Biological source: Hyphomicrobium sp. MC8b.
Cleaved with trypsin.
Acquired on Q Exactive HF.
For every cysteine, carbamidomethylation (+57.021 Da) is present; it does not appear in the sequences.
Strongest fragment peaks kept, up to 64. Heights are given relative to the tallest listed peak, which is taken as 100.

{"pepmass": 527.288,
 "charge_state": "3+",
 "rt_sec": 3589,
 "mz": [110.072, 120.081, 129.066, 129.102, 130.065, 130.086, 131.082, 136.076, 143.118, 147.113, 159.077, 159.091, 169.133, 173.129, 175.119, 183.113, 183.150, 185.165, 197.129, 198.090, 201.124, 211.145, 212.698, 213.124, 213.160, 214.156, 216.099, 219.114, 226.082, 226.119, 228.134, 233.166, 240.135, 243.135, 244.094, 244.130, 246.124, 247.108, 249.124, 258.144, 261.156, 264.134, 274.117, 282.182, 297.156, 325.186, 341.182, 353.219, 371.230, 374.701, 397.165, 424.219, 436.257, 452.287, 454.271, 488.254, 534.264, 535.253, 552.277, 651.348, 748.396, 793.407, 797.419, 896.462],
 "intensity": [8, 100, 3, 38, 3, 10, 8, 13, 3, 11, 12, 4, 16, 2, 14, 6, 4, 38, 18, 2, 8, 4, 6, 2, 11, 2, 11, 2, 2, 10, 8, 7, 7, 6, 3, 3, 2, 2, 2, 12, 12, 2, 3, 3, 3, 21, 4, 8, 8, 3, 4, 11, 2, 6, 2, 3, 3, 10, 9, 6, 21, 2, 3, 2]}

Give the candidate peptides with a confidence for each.
- LVSAVTNFPVQYNK 99%

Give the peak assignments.
120.081 is immonium F, 129.102 is y1-18, 130.086 is y1-17, 131.082 is y2(2+), 136.076 is immonium Y, 147.113 is y1, 159.077 is internal-SA, 169.133 is internal-PV-28, 173.129 is internal-VT-28, 183.113 is internal-VT-18, 185.165 is a2, 197.129 is internal-PV, 198.090 is internal-TN-18, 201.124 is internal-VT, 213.160 is b2, 216.099 is internal-TN, 228.134 is internal-VQ, 240.135 is internal-VSA-18, 244.130 is y2-17, 258.144 is internal-VSA, 261.156 is y2, 282.182 is b3-18, 325.186 is internal-PVQ, 353.219 is b4-18, 371.230 is b4, 374.701 is y6(2+), 424.219 is y3, 452.287 is b5-18, 488.254 is internal-PVQY, 534.264 is y4-18, 535.253 is y4-17, 552.277 is y4, 651.348 is y5, 748.396 is y6

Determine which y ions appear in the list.
y1, y2, y3, y4, y5 and y6.

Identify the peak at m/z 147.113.
It is y1 at m/z 147.113: the last residue (K), charge 1+.

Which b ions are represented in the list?
b2 and b4.